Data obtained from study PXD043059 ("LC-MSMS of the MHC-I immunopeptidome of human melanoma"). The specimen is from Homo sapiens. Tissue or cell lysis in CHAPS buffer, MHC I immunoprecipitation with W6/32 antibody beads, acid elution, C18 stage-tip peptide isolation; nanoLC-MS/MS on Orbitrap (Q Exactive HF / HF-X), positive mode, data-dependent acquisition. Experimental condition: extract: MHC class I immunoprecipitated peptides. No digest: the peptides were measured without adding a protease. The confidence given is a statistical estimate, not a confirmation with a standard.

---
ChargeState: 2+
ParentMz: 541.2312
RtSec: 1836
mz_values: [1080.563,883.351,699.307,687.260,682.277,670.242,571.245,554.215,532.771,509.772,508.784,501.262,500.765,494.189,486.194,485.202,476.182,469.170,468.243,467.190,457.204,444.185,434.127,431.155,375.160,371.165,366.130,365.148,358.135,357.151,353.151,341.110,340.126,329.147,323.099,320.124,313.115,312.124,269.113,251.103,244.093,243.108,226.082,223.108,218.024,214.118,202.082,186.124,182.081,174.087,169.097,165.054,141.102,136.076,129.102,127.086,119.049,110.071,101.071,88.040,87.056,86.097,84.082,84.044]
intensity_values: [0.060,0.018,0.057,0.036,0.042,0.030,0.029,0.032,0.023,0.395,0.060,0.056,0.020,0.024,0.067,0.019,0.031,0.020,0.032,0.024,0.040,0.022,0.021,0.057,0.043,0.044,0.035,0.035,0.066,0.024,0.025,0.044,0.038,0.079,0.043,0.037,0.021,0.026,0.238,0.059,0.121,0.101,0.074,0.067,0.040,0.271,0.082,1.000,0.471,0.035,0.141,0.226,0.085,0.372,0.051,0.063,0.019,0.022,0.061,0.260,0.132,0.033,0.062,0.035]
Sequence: NVDQNQNSY
ID confidence: 99%
PTMs: none
Chemical formula: C43H64N14O19
Mass error: +0.6 ppm
Assignments:
mz,ion
84.04,imm. Q-NH3
87.06,a1
88.04,imm. D
101.07,imm. Q
136.08,imm. Y
174.09,int NS-CO
182.08,y1
186.12,a2
202.08,int NS
214.12,b2
243.11,int QN
244.09,int DQ
251.10,y2-H2O
269.11,y2
329.15,b3
357.15,int NQN
358.14,int DQN
365.15,y3-H2O
366.13,y3-NH3
371.17,int QNQ
444.19,int NQNS
457.20,b4
486.19,int DQNQ
494.19,y4-NH3
554.22,b5-NH3
571.25,b5
682.28,b6-NH3
699.31,b6
883.35,b8-NH3